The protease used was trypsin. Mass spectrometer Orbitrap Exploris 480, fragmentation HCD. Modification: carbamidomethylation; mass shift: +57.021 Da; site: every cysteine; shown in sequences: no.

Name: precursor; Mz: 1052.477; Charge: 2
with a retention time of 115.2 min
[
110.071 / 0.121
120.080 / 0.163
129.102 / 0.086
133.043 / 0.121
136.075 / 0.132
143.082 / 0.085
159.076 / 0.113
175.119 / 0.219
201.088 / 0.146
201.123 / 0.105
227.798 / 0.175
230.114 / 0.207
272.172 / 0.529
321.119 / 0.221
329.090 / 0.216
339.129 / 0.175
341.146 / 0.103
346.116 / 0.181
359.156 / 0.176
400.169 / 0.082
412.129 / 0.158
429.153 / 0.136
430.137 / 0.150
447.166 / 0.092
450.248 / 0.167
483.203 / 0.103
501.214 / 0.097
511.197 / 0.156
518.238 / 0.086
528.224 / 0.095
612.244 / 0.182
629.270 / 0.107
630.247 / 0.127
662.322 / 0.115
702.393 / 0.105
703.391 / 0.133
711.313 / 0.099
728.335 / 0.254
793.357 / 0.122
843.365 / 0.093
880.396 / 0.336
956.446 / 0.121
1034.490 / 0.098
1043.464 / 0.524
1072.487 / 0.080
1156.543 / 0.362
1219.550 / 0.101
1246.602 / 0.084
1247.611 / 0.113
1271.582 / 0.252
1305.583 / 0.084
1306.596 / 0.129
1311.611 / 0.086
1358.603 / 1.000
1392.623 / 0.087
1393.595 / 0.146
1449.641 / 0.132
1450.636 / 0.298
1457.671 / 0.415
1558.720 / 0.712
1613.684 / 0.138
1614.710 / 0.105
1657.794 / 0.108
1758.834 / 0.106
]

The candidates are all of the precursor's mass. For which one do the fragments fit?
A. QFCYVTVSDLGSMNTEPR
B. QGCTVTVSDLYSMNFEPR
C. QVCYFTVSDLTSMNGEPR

B, QGCTVTVSDLYSMNFEPR. b and y ions with a match: 2 for A, 15 for B and 2 for C.

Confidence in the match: almost certain
Peak assignments:
120.080 → immonium F
133.043 → immonium C(cam)
136.075 → immonium Y
175.119 → y1
201.123 → int TV
272.172 → y2
329.090 → b3-NH3
346.116 → b3
429.153 → b4-H2O
430.137 → b4-NH3
447.166 → b4
528.224 → b5-H2O
629.270 → b6-H2O
630.247 → b6-NH3
662.322 → y5
728.335 → b7-H2O
793.357 → y6
880.396 → y7
1043.464 → y8
1156.543 → y9
1271.582 → y10
1358.603 → y11
1457.671 → y12
1558.720 → y13
1657.794 → y14
1758.834 → y15